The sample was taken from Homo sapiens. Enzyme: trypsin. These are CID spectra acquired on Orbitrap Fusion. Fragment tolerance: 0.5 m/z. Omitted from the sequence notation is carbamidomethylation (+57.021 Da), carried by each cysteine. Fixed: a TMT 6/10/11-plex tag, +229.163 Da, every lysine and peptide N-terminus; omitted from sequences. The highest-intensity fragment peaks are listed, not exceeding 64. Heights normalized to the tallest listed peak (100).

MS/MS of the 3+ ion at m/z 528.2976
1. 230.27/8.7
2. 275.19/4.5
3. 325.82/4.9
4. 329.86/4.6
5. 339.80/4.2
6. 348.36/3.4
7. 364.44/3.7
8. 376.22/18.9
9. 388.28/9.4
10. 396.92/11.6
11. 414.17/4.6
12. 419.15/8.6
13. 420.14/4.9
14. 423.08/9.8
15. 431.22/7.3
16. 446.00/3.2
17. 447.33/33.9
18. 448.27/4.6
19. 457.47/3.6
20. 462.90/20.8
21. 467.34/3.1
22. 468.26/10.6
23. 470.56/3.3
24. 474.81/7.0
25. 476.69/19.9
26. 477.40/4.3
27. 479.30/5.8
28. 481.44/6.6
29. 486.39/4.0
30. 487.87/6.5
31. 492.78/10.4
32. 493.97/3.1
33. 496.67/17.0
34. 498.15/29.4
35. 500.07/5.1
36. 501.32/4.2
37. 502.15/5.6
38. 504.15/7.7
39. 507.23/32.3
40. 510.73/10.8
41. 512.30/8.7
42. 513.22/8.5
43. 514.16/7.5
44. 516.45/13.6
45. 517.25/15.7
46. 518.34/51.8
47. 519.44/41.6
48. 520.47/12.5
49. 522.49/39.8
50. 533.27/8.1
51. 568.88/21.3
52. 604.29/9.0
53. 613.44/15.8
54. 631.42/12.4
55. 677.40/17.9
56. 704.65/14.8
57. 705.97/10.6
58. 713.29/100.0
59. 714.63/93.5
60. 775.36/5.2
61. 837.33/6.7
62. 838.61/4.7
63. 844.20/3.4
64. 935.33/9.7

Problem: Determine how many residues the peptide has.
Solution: Length: 9 residues.

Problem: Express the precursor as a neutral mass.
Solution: 1581.871 Da. Working: subtract the proton mass 1.00728 from the m/z, then multiply by 3.

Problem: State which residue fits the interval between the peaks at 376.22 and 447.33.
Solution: The match is alanine (A): gap 71.11, residue mass 71.04.

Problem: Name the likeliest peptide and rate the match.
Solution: {"YRENCLAAK": "very strong, 99%"}

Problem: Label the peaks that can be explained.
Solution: 518.34 y3 | 522.49 p-H2O+++ | 447.33 y2 | 568.88 b7++ | 476.69 b5++ | 376.22 y1 | 631.42 y4 | 396.92 b4++ | 604.29 b8++ | 533.27 b6++ | 448.27 y2 isotope | 275.19 b2++ | 339.80 b3++

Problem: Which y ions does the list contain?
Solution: y1, y2, y3 and y4.

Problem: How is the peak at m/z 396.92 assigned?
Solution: m/z 396.92 is labelled b4++, which refers to the first 4 residues (YREN), charge 2+.